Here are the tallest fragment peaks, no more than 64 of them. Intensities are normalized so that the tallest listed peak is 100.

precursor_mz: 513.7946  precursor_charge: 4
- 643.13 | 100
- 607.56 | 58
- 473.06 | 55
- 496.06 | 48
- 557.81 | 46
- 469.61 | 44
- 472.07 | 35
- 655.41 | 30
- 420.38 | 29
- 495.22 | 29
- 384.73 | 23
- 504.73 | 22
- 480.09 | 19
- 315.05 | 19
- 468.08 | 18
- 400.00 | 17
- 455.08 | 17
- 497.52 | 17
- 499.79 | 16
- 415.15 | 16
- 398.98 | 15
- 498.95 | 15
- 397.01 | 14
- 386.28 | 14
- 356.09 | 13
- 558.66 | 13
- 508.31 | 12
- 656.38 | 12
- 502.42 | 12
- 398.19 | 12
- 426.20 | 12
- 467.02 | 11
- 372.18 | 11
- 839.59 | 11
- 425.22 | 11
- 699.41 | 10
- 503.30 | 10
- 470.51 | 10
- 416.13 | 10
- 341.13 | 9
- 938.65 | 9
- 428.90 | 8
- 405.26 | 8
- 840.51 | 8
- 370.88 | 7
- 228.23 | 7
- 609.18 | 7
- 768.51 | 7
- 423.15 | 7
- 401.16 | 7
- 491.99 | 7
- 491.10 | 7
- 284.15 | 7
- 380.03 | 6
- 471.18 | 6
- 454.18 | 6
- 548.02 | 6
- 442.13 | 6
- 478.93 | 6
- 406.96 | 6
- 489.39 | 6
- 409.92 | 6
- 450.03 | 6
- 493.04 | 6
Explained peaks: 643.13 [y12^2], 607.56 [y11^2], 557.81 [y10^2], 469.61 [b9^2], 655.41 [b6], 508.31 [y9^2], 656.38 [b6 13C], 839.59 [b8], 699.41 [y13^2], 341.13 [b3], 938.65 [b9], 840.51 [b8 13C], 228.23 [b2], 609.18 [y17^3], 768.51 [b7], 471.18 [y4-H2O], 548.02 [b11^2], 489.39 [y4]
Best match: INISQVIAVVGQQNVEGKR
P(correct): 99%
PTMs: none | Precursor mass error: +0.3 ppm | Matched intensity: 37% | Bonds covered: 9 of 18 | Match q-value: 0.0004 | Stretches of unproven order: I1-N2, S4-V6, Q12-V15, E16-R19

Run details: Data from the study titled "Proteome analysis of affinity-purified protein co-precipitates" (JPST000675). Species: Homo sapiens. Conditions of this sample: strain: HEK293T; material: nucleosome/chromatin fraction; extract: affinity purification. enzyme=trypsin. Fragment m/z values are accurate only to about 0.5.